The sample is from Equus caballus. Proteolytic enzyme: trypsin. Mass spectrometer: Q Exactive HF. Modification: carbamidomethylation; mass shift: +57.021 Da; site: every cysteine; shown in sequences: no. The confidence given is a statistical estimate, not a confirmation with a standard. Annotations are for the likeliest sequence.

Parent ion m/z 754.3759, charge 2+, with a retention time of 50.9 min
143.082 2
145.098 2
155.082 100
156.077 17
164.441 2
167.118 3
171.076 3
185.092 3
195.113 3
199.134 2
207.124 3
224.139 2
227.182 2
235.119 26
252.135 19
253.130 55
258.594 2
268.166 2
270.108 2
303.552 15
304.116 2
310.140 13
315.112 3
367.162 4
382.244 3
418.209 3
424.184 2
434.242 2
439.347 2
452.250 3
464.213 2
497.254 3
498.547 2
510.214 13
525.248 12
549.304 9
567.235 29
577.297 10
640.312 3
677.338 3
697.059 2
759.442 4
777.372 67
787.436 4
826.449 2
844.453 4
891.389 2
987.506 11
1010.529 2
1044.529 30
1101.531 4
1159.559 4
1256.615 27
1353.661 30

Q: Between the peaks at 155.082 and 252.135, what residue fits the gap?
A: The gap equals 97.053 and corresponds to proline (P), which has a residue mass of 97.053.

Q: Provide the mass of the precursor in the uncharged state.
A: A neutral mass of 1506.737 Da follows from (m/z − 1.00728) × 2.

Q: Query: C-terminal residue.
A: H, that is, histidine.

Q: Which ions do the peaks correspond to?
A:
y1 +H	156.077
y2 +P	253.130
y4 +PC	510.214
y5 +G	567.235
y7 +PL	777.372
y9 +PL	987.506
y10 +G	1044.529
y11 +D	1159.559
y12 +P	1256.615
y13 +P	1353.661
y13++	677.338
b2 +GP	155.082
b3 +P	252.135
b5 +PD	464.213
y2-H2O	235.119
a3	224.139
int(PP-CO)	167.118
int(PP)	195.113
int(GPL)	268.166
int(PDG)	270.108
int(PPD)	310.140
int(GPC)	315.112
int(PPDG)	367.162
int(PLGPC)	525.248
int(PPDGPL)	577.297

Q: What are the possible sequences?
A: GPPPDGPLPLGPCPH
Estimated confidence: very strong, 99%

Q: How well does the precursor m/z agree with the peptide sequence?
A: The error is +5.5 ppm relative to the theoretical m/z of 754.3717.